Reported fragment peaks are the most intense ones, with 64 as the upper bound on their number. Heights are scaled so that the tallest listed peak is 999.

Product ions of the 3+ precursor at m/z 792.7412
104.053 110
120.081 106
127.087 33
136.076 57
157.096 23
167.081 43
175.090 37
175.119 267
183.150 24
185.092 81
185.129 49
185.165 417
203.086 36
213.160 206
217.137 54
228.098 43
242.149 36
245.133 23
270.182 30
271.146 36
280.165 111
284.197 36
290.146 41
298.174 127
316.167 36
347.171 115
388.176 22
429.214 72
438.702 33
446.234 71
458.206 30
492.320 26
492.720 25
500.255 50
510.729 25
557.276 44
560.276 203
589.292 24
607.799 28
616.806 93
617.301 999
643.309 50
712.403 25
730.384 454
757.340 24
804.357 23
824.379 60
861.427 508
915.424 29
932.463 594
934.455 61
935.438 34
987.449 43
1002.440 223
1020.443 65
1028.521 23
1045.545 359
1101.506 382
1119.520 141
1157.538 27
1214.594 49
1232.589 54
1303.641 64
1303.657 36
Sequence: VIPSIMAGSMTGSVIAMIGNVGDR
How sure: very high
Could also be: none
PTMs: none; Elemental formula: C100H174N28O32S3; Error: +0.3 ppm; Bond coverage: 13 of 23; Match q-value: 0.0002; Taxon: Bacillus subtilis; Precursor neutral mass: 2375.202 Da
Fragment ions: 104.05 (imm(M)) | 157.10 (int. VG) | 167.08 (int. PS-18) | 175.09 (int. MA-28) | 175.12 (y1) | 185.09 (int. PS) | 185.13 (int. IA) | 185.17 (a2) | 203.09 (int. MA) | 213.16 (b2) | 217.14 (int. IM-28) | 245.13 (int. IM) | 280.17 (int. IPS-18) | 284.20 (int. VIA) | 290.15 (y2) | 298.17 (int. IPS) | 316.17 (int. IMA) | 347.17 (y3) | 429.21 (y4-17) | 446.23 (y4) | 492.32 (b5-18) | 500.26 (int. PSIMA) | 557.28 (int. PSIMAG) | 560.28 (y5) | 617.30 (y6) | 712.40 (b7) | 730.38 (y7) | 861.43 (y8) | 915.42 (y9-17) | 932.46 (y9) | 1028.52 (y10-17) | 1045.55 (y10) | 1214.59 (b13-18) | 1232.59 (b13)

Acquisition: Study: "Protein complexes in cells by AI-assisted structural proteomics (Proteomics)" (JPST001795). Taxonomy: Bacillus subtilis subsp. subtilis str. 168. Sample details: strain: 168. Digestion: trypsin. Acquired on Q Exactive.